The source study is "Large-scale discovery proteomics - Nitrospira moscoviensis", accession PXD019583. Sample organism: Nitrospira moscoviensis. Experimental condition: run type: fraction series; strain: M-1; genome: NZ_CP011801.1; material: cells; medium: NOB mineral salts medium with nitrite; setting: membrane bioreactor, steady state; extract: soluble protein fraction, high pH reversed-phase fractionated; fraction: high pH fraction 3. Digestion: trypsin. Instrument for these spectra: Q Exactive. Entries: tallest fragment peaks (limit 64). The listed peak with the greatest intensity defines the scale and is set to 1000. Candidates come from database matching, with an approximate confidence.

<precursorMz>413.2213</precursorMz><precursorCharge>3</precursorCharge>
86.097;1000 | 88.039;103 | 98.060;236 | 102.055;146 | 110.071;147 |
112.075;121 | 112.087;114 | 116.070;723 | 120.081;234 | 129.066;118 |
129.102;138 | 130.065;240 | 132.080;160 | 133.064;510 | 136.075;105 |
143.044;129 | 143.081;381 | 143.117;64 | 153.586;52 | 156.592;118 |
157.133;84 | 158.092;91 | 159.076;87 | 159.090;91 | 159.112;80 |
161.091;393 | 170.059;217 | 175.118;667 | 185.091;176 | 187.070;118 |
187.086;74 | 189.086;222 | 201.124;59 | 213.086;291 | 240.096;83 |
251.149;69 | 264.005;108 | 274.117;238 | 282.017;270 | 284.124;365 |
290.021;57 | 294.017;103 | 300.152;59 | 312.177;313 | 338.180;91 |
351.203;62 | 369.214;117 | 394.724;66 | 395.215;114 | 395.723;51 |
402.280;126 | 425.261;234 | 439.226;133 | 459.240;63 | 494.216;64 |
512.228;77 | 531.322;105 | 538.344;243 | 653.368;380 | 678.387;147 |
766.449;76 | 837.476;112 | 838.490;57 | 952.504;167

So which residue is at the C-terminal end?
R (arginine).

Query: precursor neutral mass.
The value is 1236.642 Da, the product of (m/z − 1.00728) and 3.

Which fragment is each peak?
175.12 [y1 +R] | 312.18 [y2 +H] | 156.59 [y2^2] | 425.26 [y3 +L] | 538.34 [y4 +L] | 653.37 [y5 +D] | 766.45 [y6 +I] | 189.09 [b2 +ST] | 158.09 [y1-NH3] | 161.09 [a2] | 284.12 [int PDA] | 300.15 [int DAI] | 86.10 [L/I immonium] | 88.04 [D immonium] | 110.07 [H immonium] | 112.09 [R-NH3 immonium]

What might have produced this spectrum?
STPDAIDLLHR
How sure: very high, 99%

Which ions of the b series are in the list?
b2.

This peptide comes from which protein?
P-type copper-exporting ATPase (actP, A0A0K2GE73), residues 719 to 729.

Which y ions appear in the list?
y1, y2, y3, y4, y5 and y6.